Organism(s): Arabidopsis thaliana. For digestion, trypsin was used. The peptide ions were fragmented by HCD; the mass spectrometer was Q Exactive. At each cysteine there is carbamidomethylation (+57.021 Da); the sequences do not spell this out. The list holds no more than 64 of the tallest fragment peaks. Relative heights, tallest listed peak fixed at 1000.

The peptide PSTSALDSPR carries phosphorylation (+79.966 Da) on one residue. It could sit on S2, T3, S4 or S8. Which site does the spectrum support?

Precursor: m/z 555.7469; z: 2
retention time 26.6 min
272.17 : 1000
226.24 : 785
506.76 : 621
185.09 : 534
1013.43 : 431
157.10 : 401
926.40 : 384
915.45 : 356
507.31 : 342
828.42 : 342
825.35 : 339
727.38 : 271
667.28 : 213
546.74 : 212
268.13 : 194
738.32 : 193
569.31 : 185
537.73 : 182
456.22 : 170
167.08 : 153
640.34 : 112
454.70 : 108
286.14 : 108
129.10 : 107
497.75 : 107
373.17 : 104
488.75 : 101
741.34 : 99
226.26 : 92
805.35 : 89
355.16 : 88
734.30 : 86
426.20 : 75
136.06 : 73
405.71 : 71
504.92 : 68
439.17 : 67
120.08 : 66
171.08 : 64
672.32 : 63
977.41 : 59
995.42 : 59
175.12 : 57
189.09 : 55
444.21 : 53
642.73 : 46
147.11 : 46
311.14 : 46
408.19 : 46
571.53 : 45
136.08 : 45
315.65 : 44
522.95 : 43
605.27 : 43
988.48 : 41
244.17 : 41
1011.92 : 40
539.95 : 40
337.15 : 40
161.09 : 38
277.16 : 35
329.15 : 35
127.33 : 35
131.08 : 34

The site is S8, and the peptide is written PSTSALDS[+79.9663]PR. S8, not S4, is consistent with b4 at 373.17, y5 at 667.28 and y6 at 738.32. The signal assigned to y5 at 667.28, y6 at 738.32 and y7 at 825.35 is compatible with S8 and not with T3. What is seen for b2 at 185.09, y7 at 825.35 and y8 at 926.40 fits S8 and does not fit S2.

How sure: near certain
Interpreted peaks:
175.12  y1
272.17  y2
439.17  y3
667.28  y5
738.32  y6
825.35  y7
926.40  y8
1013.43  y9
185.09  b2
286.14  b3
373.17  b4
444.21  b5
672.32  b7
456.22  y4-H3PO4
569.31  y5-H3PO4
640.34  y6-H3PO4
727.38  y7-H3PO4
828.42  y8-H3PO4
454.70  y8-H2O++
915.45  y9-H3PO4
995.42  y9-H2O
167.08  b2-H2O
268.13  b3-H2O
355.16  b4-H2O
426.20  b5-H2O
741.34  b8-H3PO4
157.10  a2
506.76  precursor-H3PO4++
546.74  precursor-H2O++
161.09  int ST-CO
171.08  int ST-H2O
189.09  int ST